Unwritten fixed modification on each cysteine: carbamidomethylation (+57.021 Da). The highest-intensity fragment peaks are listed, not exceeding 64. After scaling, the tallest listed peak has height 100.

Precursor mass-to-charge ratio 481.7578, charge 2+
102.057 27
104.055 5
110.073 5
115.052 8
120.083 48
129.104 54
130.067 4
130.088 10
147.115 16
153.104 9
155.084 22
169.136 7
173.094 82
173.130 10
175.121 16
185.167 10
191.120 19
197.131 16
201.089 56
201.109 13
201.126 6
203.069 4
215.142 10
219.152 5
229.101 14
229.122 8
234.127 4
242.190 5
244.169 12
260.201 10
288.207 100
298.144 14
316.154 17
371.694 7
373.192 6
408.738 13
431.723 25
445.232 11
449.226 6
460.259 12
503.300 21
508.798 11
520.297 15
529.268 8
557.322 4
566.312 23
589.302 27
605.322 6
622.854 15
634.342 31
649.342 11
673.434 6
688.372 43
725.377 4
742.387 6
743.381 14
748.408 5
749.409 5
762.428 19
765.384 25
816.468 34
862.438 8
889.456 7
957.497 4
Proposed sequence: AELETMIR
Conf.: high
Other candidates: none
Formula: C40H71N11O14S | Mass error: +11.2 ppm | Explained intensity: 31% | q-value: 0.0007 | Protein: Mannose-6-phosphate isomerase (manA, A0AAW9JL77) | Residues: 137-144 | Protein's organism: Carnobacterium maltaromaticum | Measured neutral mass: 961.501 Da | Order not fixed by the main ion series: A1-E2, T5-M6
Matched peaks:
imm(E)	102.057
imm(M)	104.055
a2	173.094
y1	175.121
b2	201.089
y2	288.207
y4	520.297
y5	649.342
y6	762.428
Likely co-fragmented peptide: AEIDSLKVEGDLR/3 at m/z 482.27, with y4 460.259, y5 589.302, y6 688.372, y7 816.468

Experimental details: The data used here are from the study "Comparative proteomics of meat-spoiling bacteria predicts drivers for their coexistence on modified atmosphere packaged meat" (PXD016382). Sample conditions: material: bacterial cells; medium: meat simulation medium; time: exponential growth phase. Proteolysis: trypsin. Precursors were fragmented using HCD; instrument: Q Exactive HF-X.